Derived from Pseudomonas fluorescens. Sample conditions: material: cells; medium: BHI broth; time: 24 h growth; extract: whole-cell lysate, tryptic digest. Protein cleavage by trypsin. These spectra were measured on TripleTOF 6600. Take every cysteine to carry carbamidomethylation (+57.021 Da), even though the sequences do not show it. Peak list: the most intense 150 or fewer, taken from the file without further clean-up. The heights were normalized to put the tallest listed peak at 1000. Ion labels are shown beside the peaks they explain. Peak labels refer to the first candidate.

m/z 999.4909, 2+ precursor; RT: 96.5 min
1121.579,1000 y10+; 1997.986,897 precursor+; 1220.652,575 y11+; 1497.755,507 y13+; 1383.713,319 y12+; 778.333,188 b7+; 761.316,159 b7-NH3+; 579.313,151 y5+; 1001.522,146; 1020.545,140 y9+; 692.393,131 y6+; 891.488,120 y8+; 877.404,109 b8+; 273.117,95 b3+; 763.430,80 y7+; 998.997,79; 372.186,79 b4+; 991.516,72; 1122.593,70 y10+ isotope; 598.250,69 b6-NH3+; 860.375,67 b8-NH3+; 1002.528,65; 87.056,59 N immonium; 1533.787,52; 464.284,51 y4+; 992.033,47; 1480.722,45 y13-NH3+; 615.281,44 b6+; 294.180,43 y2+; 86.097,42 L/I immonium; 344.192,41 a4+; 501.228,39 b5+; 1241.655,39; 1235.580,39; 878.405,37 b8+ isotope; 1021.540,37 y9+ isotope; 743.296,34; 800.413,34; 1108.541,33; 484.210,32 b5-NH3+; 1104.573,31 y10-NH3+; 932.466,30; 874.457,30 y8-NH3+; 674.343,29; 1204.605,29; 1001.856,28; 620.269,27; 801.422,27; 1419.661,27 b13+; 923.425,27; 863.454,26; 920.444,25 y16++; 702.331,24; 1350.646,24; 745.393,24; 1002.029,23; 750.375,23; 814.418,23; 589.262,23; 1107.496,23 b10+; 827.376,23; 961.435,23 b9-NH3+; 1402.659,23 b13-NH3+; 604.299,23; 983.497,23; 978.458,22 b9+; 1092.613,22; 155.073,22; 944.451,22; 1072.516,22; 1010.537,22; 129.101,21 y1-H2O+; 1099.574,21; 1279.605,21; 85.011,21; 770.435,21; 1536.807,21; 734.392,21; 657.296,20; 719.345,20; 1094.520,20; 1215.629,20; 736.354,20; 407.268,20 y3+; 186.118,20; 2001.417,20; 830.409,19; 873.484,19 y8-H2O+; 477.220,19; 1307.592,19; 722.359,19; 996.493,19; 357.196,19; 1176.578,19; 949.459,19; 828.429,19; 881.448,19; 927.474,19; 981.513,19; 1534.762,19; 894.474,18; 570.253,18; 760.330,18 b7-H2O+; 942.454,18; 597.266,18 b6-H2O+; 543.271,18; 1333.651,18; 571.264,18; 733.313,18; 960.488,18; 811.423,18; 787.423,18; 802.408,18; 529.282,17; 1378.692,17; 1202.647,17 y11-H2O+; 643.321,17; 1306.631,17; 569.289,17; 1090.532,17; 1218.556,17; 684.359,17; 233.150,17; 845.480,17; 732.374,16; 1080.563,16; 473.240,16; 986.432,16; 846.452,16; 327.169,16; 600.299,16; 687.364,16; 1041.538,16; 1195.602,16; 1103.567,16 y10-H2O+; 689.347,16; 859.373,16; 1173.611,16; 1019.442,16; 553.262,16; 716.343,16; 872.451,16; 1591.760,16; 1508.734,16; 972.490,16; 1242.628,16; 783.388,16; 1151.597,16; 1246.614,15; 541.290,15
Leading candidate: SANVENYVTEQALDGLFK
How sure: 99%
Molecular formula: C88H136N22O31
Mass error: -3.5 ppm
Intensity explained: 69%
Neutral mass: 1996.967 Da
Order taken from the database: S1-A2, F17-K18